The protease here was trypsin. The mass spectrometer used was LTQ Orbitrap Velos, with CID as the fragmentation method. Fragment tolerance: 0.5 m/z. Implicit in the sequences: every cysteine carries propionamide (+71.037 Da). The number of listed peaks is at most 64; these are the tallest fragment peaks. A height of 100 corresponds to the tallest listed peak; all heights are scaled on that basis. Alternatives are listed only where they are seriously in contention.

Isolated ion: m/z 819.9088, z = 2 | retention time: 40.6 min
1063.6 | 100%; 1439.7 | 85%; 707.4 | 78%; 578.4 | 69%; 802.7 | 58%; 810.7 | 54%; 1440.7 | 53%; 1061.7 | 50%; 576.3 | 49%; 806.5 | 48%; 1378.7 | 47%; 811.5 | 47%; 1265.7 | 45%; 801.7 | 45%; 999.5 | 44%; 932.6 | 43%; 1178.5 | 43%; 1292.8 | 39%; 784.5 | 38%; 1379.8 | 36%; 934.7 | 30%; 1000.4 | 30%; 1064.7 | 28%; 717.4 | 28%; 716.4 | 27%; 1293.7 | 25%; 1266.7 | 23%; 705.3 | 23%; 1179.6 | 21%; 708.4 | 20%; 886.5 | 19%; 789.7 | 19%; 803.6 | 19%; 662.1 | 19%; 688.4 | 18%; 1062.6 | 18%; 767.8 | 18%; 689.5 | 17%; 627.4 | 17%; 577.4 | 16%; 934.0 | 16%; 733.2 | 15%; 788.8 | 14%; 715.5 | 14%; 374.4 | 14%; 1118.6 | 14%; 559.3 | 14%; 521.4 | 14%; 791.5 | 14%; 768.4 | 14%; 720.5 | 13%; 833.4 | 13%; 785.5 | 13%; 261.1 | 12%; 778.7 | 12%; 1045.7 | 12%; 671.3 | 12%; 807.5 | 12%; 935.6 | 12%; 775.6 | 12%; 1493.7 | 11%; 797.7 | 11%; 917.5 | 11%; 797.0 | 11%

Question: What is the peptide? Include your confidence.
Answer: AKFNDEQVEGFINK - 99%

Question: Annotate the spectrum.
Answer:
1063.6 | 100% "y9"; 1439.7 | 85% "y12"; 707.4 | 78% "y6"; 578.4 | 69% "y5"; 802.7 | 58% "?"; 810.7 | 54% "precursor-H2O++"; 1440.7 | 53% "y12 iso1"; 1061.7 | 50% "b9"; 576.3 | 49% "b5"; 806.5 | 48% "y7"; 1378.7 | 47% "b12"; 811.5 | 47% "?"; 1265.7 | 45% "b11"; 801.7 | 45% "?"; 999.5 | 44% "?"; 932.6 | 43% "b8"; 1178.5 | 43% "y10"; 1292.8 | 39% "y11"; 784.5 | 38% "y13++"; 1379.8 | 36% "b12 iso1"; 934.7 | 30% "y8"; 1000.4 | 30% "?"; 1064.7 | 28% "y9 iso1"; 717.4 | 28% "?"; 716.4 | 27% "?"; 1293.7 | 25% "y11 iso1"; 1266.7 | 23% "b11 iso1"; 705.3 | 23% "b6"; 1179.6 | 21% "y10 iso1"; 708.4 | 20% "y6 iso1"; 886.5 | 19% "?"; 789.7 | 19% "?"; 803.6 | 19% "?"; 662.1 | 19% "?"; 688.4 | 18% "b6-NH3"; 1062.6 | 18% "b9 iso1"; 767.8 | 18% "?"; 689.5 | 17% "?"; 627.4 | 17% "?"; 577.4 | 16% "b5 iso1"; 934.0 | 16% "?"; 733.2 | 15% "?"; 788.8 | 14% "?"; 715.5 | 14% "?"; 374.4 | 14% "y3"; 1118.6 | 14% "b10"; 559.3 | 14% "b5-NH3"; 521.4 | 14% "y4"; 791.5 | 14% "?"; 768.4 | 14% "?"; 720.5 | 13% "y12++"; 833.4 | 13% "b7"; 785.5 | 13% "?"; 261.1 | 12% "y2"; 778.7 | 12% "?"; 1045.7 | 12% "?"; 671.3 | 12% "?"; 807.5 | 12% "y7 iso1"; 935.6 | 12% "y8 iso1"; 775.6 | 12% "y13-H2O++"; 1493.7 | 11% "?"; 797.7 | 11% "?"; 917.5 | 11% "y8-NH3"; 797.0 | 11% "?"

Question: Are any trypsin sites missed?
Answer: Yes, 1; the enzyme did not cut after K2.

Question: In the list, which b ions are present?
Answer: b5, b6, b7, b8, b9, b10, b11 and b12.